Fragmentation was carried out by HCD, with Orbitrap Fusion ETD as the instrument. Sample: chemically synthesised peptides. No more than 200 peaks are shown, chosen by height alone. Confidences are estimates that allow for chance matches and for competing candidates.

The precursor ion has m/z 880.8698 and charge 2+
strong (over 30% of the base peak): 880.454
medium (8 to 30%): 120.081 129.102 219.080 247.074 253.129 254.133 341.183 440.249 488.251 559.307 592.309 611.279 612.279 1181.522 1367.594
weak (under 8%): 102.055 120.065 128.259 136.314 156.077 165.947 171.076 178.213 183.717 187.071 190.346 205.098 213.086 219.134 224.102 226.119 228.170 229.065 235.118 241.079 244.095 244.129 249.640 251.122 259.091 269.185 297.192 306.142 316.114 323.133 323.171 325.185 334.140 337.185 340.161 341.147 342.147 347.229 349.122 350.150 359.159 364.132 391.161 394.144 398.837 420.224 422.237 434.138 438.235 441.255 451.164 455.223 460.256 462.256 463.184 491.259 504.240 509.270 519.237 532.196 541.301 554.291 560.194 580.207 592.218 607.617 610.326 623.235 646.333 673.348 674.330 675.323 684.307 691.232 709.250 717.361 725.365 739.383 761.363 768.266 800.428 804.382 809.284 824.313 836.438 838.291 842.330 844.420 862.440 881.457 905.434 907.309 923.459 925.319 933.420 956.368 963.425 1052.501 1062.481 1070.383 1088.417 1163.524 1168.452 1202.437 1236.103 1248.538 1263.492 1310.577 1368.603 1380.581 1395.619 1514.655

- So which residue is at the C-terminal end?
  Threonine (T).

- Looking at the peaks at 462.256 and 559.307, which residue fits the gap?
  Taking the difference yields 97.051, in agreement with proline (P), residue mass 97.053.

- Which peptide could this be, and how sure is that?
    DMFGEEESYNPDKVT (secure)

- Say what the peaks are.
  * 102.055 = y1-18
* 120.065 = y1
* 120.081 = Imm-F
* 219.080 = a2
* 219.134 = y2
* 229.065 = b2-18
* 247.074 = b2
* 316.114 = int. GEE
* 334.140 = int. FGE
* 341.183 = int. PDK
* 347.229 = y3
* 394.144 = b3
* 440.249 = int. PDKV
* 441.255 = int. PDKV+i
* 451.164 = b4
* 455.223 = int. NPDK
* 462.256 = y4
* 463.184 = int. FGEE
* 541.301 = y5-18
* 559.307 = y5
* 580.207 = b5
* 673.348 = y6
* 684.307 = y12(2+)
* 691.232 = b6-18
* 709.250 = b6
* 838.291 = b7
* 905.434 = y8-18
* 907.309 = b8-18
* 925.319 = b8
* 1052.501 = y9
* 1070.383 = b9-18
* 1163.524 = y10-18
* 1181.522 = y10
* 1202.437 = b10
* 1310.577 = y11
* 1367.594 = y12
* 1368.603 = y12+i
* 1514.655 = y13

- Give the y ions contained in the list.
  y1, y2, y3, y4, y5, y6, y9, y10, y11, y12 and y13.

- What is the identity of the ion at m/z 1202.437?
  For m/z 1202.437, the assignment is b10: the first 10 residues (DMFGEEESYN), charge 1+.

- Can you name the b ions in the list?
  b2, b3, b4, b5, b6, b7, b8 and b10.